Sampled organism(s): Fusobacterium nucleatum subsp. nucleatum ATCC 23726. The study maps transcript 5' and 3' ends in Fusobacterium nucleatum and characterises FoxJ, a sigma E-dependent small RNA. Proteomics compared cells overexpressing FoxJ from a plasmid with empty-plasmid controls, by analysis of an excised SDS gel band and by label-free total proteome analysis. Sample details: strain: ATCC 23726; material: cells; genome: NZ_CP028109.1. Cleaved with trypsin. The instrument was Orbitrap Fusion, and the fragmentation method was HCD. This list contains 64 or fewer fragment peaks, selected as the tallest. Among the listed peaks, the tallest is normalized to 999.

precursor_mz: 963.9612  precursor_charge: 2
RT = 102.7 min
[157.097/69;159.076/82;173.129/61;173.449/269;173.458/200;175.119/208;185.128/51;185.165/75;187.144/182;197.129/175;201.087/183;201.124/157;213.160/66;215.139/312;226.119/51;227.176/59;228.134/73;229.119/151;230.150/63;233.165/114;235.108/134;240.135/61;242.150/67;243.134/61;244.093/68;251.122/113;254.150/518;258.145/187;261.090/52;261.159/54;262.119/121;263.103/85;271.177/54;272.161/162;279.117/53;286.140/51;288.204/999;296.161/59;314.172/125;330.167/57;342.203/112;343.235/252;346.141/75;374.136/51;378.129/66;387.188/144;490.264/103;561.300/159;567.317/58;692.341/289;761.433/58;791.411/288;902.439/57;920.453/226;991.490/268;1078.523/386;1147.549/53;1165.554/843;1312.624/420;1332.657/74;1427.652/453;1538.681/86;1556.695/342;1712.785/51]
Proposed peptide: ITGVEN[+0.9840]FSSAEVMASDLR - high, 99%
PTMs: deamidation on N6
Chemical formula: C81H131N21O31S
Matched intensity: 75%
Protein match: UDP-N-acetylglucosamine 1-carboxyvinyltransferase (murA, Q8RIQ1)
Residues: 357-374
Taxon: Fusobacterium nucleatum
Measured neutral mass: 1925.908 Da
Order taken from the database: I1-T2, S15-D16
Labelled peaks: 157.097: internal-GV, 159.076: internal-TG, 175.119: y1, 187.144: a2, 197.129: b2-H2O, 201.087: internal-AE, 201.124: internal-VE-CO, 215.139: b2, 229.119: internal-VE, 235.108: internal-FS, 240.135: internal-TGV-H2O, 254.150: b3-H2O, 258.145: internal-TGV, 263.103: internal-N[+0.9840]F, 271.177: y2-NH3, 272.161: b3, 286.140: internal-GVE, 288.204: y2, 387.188: internal-TGVE, 490.264: y4, 561.300: y5, 692.341: y6, 791.411: y7, 902.439: y8-H2O, 920.453: y8, 991.490: y9, 1078.523: y10, 1147.549: y11-H2O, 1165.554: y11, 1312.624: y12, 1427.652: y13, 1538.681: y14-H2O, 1556.695: y14, 1712.785: y16